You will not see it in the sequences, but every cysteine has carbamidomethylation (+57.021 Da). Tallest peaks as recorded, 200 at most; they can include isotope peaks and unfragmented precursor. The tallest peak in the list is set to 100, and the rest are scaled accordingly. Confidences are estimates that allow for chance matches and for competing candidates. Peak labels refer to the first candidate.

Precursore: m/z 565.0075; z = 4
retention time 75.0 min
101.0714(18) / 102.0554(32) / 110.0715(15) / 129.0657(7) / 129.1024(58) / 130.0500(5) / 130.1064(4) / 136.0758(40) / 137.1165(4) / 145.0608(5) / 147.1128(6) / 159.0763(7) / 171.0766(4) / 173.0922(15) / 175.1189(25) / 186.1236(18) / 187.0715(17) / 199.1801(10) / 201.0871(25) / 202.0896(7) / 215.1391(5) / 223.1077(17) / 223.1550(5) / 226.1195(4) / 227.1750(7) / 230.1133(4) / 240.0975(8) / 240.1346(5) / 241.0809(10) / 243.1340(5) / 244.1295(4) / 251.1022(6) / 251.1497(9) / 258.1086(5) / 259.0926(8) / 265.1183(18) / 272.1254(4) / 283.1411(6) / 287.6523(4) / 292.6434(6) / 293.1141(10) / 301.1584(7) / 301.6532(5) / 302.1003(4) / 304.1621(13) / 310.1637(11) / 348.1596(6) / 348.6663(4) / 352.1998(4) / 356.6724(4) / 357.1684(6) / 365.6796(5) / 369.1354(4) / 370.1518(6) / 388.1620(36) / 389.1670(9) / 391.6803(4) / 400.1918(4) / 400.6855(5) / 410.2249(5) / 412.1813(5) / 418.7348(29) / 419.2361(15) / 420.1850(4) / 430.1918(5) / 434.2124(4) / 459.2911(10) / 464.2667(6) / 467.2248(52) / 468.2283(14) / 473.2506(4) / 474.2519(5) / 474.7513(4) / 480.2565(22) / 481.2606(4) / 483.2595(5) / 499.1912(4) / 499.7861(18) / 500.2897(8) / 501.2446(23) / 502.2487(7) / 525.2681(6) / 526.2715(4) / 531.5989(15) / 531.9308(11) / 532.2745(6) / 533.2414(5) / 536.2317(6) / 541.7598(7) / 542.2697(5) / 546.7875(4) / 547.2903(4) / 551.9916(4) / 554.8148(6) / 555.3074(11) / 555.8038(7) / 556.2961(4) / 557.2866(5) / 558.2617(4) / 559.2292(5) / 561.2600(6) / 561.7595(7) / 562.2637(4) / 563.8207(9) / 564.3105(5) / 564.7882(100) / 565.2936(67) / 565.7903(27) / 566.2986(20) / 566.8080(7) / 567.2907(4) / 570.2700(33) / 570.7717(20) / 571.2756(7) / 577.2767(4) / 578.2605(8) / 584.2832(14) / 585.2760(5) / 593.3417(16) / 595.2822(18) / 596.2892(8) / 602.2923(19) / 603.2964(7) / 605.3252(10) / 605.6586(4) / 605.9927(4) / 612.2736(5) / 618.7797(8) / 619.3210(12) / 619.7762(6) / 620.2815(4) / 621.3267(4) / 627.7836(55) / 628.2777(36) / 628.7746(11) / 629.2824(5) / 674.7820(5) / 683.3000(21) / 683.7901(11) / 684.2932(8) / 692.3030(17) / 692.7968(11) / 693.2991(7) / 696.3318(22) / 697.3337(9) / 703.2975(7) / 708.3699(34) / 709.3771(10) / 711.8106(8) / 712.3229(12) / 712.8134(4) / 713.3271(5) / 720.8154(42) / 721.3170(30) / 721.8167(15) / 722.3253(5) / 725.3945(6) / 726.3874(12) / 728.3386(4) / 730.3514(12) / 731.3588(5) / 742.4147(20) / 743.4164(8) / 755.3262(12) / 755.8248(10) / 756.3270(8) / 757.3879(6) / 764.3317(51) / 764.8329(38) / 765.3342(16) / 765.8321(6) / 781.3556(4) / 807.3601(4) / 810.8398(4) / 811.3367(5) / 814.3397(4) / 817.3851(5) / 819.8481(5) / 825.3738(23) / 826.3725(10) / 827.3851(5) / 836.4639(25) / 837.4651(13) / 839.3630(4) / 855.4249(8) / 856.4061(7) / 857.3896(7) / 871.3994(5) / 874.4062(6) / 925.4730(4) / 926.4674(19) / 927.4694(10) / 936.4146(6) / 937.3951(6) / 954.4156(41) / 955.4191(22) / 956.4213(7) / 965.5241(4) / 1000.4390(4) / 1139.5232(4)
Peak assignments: 175.12 y_1, 304.16 y_2, 467.22 y_3, 595.28 y_4, 696.33 y_5, 348.67 y_5(2+), 825.37 y_6, 954.42 y_7, 541.76 y_8(2+), 1139.52 y_9, 570.27 y_9(2+), 627.78 y_10(2+), 692.30 y_11(2+), 720.82 y_12(2+), 764.33 y_13(2+), 251.10 b_2, 388.16 b_3, 501.24 b_4, 602.29 b_5, 301.65 b_5(2+), 730.35 b_6, 365.68 b_6(2+), 817.39 b_7, 874.41 b_8, 577.28 y_4-H2O, 578.26 y_4-NH3, 807.36 y_6-H2O, 936.41 y_7-H2O, 937.40 y_7-NH3, 533.24 y_8-NH3(2+), 561.26 y_9-H2O(2+), 561.76 y_9-NH3(2+), 618.78 y_10-H2O(2+), 683.30 y_11-H2O(2+), 683.79 y_11-NH3(2+), 711.81 y_12-H2O(2+), 755.33 y_13-H2O(2+), 819.85 y_14-NH3(2+), 370.15 b_3-H2O, 584.28 b_5-H2O, 292.64 b_5-H2O(2+), 356.67 b_6-H2O(2+), 357.17 b_6-NH3(2+), 400.19 b_7-H2O(2+), 400.69 b_7-NH3(2+), 223.11 a_2, 473.25 a_4, 145.06 internal-SG, 159.08 internal-GE-CO, 186.12 internal-GK, 187.07 internal-GE, 215.14 internal-IT, 223.16 internal-HI-CO, 230.11 internal-TQ, 241.08 internal-EE-H2O, 251.15 internal-HI, 259.09 internal-EE, 265.12 internal-YE-CO, 293.11 internal-YE, 302.10 internal-GEN(+0.98), 352.20 internal-HIT, 430.19 internal-EN(+0.98)GK, 480.26 internal-HITQ, 101.07 imm. Q, 102.06 imm. E, 110.07 imm. H, 136.08 imm. Y, 389.17 b_3 M+1, 468.23 y_3 M+1, 481.26 internal-HITQ M+1, 502.25 b_4 M+1, 562.26 y_9-NH3(2+) M+1, 570.77 y_9(2+) M+1, 571.28 y_9(2+) M+2, 596.29 y_4 M+1, 603.30 b_5 M+1, 684.29 y_11-NH3(2+) M+1, 697.33 y_5 M+1, 721.32 y_12(2+) M+1, 721.82 y_12(2+) M+2, 731.36 b_6 M+1, 755.82 y_13-H2O(2+) M+1, 756.33 y_13-H2O(2+) M+2, 764.83 y_13(2+) M+1, 765.33 y_13(2+) M+2, 765.83 y_13(2+) M+3, 826.37 y_6 M+1, 955.42 y_7 M+1, 956.42 y_7 M+2
Sequence: SYHITQSGEN(+0.98)GKEETQYER [confident]
Calculated monoisotopic mass: 2255.9931 Da | Precursor mass error: +3.5 ppm | Intensity explained: 52% | Precursor neutral mass: 2256.001 Da | Order not fixed by the main ion series: S1-Y2

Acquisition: Species sampled: Homo sapiens. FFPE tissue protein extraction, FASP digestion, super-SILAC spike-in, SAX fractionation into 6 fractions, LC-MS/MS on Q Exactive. Proteolysis: trypsin. Precursor fragmentation: HCD.